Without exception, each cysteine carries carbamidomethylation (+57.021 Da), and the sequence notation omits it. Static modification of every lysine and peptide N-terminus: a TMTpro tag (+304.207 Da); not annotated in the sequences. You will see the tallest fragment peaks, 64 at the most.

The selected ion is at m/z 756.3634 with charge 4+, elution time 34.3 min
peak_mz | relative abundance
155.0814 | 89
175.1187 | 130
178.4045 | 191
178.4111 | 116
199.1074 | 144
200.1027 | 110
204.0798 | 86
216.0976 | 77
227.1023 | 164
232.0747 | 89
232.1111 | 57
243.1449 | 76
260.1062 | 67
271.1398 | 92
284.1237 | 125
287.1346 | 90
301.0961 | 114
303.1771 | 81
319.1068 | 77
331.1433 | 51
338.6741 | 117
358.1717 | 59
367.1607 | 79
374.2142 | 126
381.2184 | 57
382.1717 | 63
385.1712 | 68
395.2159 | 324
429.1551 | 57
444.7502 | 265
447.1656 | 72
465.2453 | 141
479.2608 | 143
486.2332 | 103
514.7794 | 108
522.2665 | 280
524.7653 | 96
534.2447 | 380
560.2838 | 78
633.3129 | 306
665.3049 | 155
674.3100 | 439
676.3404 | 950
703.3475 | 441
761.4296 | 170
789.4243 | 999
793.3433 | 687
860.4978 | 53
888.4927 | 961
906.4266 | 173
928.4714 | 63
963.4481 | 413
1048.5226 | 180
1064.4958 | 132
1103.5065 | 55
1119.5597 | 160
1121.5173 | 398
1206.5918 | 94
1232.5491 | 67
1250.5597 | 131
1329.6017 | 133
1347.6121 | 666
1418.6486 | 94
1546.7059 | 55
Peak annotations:
y1: 175.1187
y2: 303.1771
y3: 374.2142
y4: 534.2447
y5: 633.3129
y6: 793.3433
y7: 906.4266
y8: 963.4481
y9: 1064.4958
y10: 1121.5173
y11: 1250.5597
y12: 1347.6121
y12++: 674.3100
y13: 1418.6486
y15: 1546.7059
b1: 465.2453
b2: 522.2665
b4: 676.3404
b5: 789.4243
b6: 888.4927
b7: 1048.5226
b8: 1119.5597
b9: 1206.5918
y10-H2O: 1103.5065
y11-H2O: 1232.5491
y12-H2O: 1329.6017
y12-H2O++: 665.3049
a5: 761.4296
a6: 860.4978
int. GP: 155.0814
int. PE-CO: 199.1074
int. QA: 200.1027
int. CA-CO: 204.0798
int. SQ: 216.0976
int. PE: 227.1023
int. CA: 232.0747
int. VC-CO: 232.1111
int. VC: 260.1062
int. QAA: 271.1398
int. PEG: 284.1237
int. ASQ: 287.1346
int. CAS-H2O: 301.0961
int. CAS: 319.1068
int. VCA: 331.1433
int. ASQA: 358.1717
int. PEGT: 385.1712
int. CASQ: 447.1656
Suggested sequence: CGPGLVCASQAAGAAPEGTGLCVCAQR
Confidence in the match: 99%
Modified residues: only the fixed ones; Calculated monoisotopic mass: 3021.4214 Da; Intensity explained: 81%; Bonds covered: 22 of 26; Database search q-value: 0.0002; From protein: Insulin-like growth factor-binding protein-like 1 (IGFBPL1, Q8WX77); Protein positions: 85-111; Protein's organism: Homo sapiens; Precursor neutral mass: 3021.424 Da; Stretches of unproven order: P3-G4, Q10-A12, G13-A14

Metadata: The sample analysed here came from Homo sapiens. Digestion protease: trypsin. Spectra from Orbitrap Fusion Lumos, fragmentation method HCD.